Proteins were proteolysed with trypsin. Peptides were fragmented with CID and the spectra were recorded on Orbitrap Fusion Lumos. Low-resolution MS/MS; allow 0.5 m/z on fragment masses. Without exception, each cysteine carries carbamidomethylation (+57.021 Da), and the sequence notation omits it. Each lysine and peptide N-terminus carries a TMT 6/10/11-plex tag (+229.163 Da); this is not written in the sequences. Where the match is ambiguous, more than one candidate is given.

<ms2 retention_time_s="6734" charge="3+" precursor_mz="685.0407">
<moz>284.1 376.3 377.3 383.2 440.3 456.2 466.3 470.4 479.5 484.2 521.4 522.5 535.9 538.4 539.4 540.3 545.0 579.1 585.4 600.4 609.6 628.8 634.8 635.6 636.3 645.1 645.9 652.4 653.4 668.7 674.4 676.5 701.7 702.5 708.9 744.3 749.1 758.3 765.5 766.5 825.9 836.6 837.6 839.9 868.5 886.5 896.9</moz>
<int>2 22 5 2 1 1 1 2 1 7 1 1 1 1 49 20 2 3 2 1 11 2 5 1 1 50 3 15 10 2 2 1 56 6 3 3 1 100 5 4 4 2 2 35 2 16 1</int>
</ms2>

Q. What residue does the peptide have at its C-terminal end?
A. K (lysine).

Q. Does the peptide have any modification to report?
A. No, none.

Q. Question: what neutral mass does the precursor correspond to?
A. Taking the proton mass 1.00728 off the m/z and then multiplying by 3 gives 2052.100 Da.

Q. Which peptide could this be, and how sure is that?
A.
- DSHTSVTMEALLYK (prob. 99%)

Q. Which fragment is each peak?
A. y1 376.3 | y2 539.4 | y3 652.4 | y4 765.5 | b9²⁺ 609.6 | b10²⁺ 645.1 | b11²⁺ 701.7 | b12²⁺ 758.3 | y1+i 377.3 | y2+i 540.3

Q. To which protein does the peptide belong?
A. Active breakpoint cluster region-related protein (ABR, Q12979), residues 225 to 238.

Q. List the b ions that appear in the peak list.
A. b9, b10, b11 and b12.

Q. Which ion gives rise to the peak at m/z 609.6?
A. The peak at m/z 609.6 is b9²⁺: the first 9 residues (DSHTSVTME), charge 2+.

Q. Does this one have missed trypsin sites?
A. None were missed.